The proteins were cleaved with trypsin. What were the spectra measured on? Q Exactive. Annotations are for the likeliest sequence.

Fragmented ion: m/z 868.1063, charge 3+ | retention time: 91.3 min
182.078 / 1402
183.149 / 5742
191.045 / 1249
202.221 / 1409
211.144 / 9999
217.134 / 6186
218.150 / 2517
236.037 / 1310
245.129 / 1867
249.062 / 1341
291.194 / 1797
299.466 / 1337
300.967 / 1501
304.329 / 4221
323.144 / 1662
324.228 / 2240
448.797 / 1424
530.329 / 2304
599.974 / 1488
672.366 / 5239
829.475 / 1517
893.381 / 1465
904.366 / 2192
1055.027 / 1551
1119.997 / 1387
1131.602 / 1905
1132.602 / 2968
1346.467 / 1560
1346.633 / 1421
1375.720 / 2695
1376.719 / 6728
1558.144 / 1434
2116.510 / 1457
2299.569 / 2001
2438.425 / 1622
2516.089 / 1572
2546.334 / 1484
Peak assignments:
* 218.150 = y2
* 530.329 = y6
* 829.475 = y9
* 904.366 = b7
* 1131.602 = y13
* 1375.720 = y15
Best match: LC(+57.02)NDQC(+57.02)IPLIPFGSGTGLEGGVVAK, probability 90%
Mods: carbamidomethylation on C2 and carbamidomethylation on C6; Monoisotopic mass: 2601.2931 Da; Mass error: +1.5 ppm; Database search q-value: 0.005; Order taken from the database: L1-I7, P8-I10, P11-F12, G13-T16, G17-E19, G20-V23, A24-K25